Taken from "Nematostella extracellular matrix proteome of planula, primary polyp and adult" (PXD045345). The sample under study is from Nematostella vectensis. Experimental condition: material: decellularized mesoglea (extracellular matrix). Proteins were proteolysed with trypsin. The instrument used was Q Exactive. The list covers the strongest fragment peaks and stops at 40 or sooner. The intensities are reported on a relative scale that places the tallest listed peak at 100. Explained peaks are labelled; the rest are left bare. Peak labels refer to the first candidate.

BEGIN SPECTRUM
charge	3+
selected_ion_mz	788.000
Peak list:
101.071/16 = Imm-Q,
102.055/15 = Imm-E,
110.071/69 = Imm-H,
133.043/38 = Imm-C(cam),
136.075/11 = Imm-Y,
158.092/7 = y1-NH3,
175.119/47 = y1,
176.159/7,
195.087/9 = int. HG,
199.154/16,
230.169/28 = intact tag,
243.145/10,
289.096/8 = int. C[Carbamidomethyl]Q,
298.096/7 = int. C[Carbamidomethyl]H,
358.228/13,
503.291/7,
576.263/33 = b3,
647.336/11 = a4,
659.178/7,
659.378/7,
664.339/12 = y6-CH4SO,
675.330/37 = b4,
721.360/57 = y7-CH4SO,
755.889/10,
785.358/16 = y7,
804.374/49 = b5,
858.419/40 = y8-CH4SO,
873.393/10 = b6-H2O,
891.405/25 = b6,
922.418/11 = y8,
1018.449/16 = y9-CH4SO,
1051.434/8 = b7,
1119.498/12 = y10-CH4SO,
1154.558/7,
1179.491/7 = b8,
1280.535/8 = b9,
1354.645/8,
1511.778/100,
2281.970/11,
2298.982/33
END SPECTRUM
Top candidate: [TMT6plex]-EGC[Carbamidomethyl]VESC[Carbamidomethyl]QTC[Carbamidomethyl]HGSGM[Oxidation]YVR (confidence 99%)
Theoretical neutral mass: 2360.9809 Da | Matched intensity: 72% | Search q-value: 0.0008 | Protein: DnaJ homolog subfamily A member 1 (NEMVEDRAFT_v1g241689, A7RZ26) | Residues: 145-162 | Neutral mass: 2360.978 Da